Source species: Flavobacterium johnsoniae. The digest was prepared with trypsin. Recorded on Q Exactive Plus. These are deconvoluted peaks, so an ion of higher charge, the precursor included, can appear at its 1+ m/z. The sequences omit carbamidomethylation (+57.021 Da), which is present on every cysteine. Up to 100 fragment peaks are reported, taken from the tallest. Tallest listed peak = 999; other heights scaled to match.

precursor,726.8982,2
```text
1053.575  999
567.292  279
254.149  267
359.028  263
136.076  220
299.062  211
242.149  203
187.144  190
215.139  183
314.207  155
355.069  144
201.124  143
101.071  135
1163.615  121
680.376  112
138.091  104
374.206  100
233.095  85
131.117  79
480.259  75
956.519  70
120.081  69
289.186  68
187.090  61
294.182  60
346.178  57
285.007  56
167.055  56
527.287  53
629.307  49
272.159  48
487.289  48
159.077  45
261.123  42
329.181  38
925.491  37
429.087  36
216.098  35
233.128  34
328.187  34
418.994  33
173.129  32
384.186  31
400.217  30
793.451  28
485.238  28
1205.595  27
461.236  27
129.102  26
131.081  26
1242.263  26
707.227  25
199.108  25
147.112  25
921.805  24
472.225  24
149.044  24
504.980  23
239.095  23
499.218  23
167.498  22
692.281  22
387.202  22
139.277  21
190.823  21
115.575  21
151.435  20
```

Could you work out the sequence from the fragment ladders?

The precursor m/z of 726.8982 at charge 2+ translates to a neutral mass of 1451.782 Da.

y-ion ladder, read starting at the C-terminus, from H2O plus a proton (19.018):
y1 147.112: +128.094 = K
y2 294.182: +147.070 = F
y3 480.259: +186.077 = W
y4 567.292: +87.033 = S
y5 680.376: +113.084 = L/I
y6 793.451: +113.075 = L/I
y7 956.519: +163.068 = Y
y8 1053.575: +97.056 = P
From the final y ion to the full peptide (MH+): 399.21 = a gap of unknown composition

b series, read from the N-terminus, starting from a proton (1.007):
b2 159.077: +158.070 = a gap that could be A + S, or G + T
b3 272.159: +113.082 = L/I
b4 400.217: +128.058 = Q

The steps fix <158.070>LQPYLLSWFK, where a mass stands for residues that they leave open. Each L may be isoleucine.

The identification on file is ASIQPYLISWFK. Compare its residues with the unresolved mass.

158.070: AS, 158.069 by calculation
Whole peptide: calculated 1451.781 Da, measured 1451.782.

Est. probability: 0.99
Labelled peaks:
mz,ion
101.07,imm. Q
120.08,imm. F
129.10,y1-H2O
131.08,a2
136.08,imm. Y
147.11,y1
159.08,b2
173.13,internal-SI-CO
201.12,internal-SI
233.13,internal-PY-CO
242.15,internal-IQ
254.15,b3-H2O
261.12,internal-PY
272.16,b3
294.18,y2
314.21,internal-LIS
329.18,internal-SIQ
374.21,internal-PYL
387.20,internal-ISW
400.22,b4
480.26,y3
487.29,internal-PYLI
527.29,y8++
567.29,y4
680.38,y5
793.45,y6
956.52,y7
1053.58,y8
1163.62,y9-H2O